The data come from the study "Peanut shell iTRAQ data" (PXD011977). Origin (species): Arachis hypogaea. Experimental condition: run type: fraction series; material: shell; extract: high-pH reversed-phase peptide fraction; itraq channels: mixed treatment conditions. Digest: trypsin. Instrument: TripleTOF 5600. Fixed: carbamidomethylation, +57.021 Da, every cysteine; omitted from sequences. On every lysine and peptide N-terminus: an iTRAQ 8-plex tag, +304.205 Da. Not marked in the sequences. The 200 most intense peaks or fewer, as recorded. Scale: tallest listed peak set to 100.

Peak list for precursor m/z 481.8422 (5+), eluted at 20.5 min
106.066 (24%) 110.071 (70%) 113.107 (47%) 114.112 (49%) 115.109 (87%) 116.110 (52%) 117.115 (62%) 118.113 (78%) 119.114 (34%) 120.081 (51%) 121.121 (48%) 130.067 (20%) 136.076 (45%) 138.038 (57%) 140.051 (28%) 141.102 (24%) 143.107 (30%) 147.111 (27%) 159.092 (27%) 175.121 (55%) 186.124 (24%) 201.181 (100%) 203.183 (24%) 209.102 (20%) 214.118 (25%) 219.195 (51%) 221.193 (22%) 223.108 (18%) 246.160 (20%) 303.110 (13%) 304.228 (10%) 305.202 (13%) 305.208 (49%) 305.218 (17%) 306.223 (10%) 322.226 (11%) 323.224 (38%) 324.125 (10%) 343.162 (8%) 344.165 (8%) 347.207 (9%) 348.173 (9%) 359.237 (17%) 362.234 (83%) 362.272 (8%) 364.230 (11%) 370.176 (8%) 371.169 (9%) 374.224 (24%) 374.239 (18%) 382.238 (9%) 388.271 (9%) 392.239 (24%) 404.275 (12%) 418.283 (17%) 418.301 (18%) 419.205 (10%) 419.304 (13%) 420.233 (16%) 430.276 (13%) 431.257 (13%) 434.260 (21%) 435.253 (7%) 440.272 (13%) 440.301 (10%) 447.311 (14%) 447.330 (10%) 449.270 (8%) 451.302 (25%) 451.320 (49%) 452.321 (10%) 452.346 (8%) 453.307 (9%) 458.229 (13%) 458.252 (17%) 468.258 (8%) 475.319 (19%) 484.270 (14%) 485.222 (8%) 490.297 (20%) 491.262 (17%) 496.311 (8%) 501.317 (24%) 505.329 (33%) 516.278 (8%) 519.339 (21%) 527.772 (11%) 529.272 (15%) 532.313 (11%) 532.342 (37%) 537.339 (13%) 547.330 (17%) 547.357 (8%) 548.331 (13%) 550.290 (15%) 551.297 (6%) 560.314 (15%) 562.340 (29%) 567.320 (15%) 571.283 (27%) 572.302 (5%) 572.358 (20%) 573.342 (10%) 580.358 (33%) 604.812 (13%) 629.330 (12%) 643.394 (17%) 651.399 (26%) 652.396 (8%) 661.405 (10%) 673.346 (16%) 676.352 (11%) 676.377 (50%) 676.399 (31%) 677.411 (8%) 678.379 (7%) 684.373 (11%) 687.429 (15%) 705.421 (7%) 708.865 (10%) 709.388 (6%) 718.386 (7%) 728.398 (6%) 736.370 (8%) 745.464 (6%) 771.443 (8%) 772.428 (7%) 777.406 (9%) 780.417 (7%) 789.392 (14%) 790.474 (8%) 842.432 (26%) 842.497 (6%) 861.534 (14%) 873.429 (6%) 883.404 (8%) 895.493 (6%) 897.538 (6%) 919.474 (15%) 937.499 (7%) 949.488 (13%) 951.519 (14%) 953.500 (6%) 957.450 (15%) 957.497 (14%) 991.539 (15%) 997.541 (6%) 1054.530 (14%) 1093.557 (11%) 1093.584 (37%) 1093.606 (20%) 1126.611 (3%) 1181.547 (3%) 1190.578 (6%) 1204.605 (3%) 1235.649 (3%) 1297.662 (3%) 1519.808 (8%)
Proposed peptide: GSNTTSTTSMPPFSLRNFR
Probability correct: 0.90
Formula: C96[13C]7H165N30[15N]O33S
Backbone bonds with an ion: 8 of 18
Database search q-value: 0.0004
Source protein: Hexosyltransferase (Ahy_B03g066924, A0A445A5I8)
Position in protein: 42-60
Neutral mass: 2404.175 Da
What each peak is:
113.107: reporter
114.112: reporter
115.109: reporter
116.110: reporter
117.115: reporter
118.113: reporter
119.114: reporter
121.121: reporter
175.121: y1
362.234: b1
419.205: y3-17
431.257: b2-18
449.270: b2
567.320: y9(2+)
676.352: y11(2+)
705.421: y5
777.406: y13(2+)
953.500: b7
1054.530: b8